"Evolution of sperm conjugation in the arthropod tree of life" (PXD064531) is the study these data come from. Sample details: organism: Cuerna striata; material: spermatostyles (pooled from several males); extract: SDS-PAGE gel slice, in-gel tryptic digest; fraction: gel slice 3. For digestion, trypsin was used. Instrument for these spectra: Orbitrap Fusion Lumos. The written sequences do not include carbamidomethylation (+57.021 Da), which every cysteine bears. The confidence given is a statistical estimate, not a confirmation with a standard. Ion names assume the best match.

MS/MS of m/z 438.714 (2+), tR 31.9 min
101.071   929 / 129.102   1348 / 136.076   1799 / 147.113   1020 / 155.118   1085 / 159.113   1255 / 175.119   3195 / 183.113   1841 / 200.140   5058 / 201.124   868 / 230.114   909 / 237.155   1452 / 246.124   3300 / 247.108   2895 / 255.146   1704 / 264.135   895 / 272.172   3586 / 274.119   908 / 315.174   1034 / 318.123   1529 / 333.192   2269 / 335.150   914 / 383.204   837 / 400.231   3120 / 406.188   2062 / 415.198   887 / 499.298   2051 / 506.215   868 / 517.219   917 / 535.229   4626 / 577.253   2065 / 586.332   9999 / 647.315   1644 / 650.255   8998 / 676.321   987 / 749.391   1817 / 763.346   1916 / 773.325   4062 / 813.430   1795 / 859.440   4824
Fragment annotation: 147.113 y1 +K, 333.192 y2 +W, 647.315 y6, 230.114 b2 +TQ, 129.102 y1-H2O, 101.071 imm Q
Peptide candidates:
* TQAGADWK (tentative)
* ISM(+15.99)EPQR (doubtful)
More than one peptide fits the precursor and some of the fragments.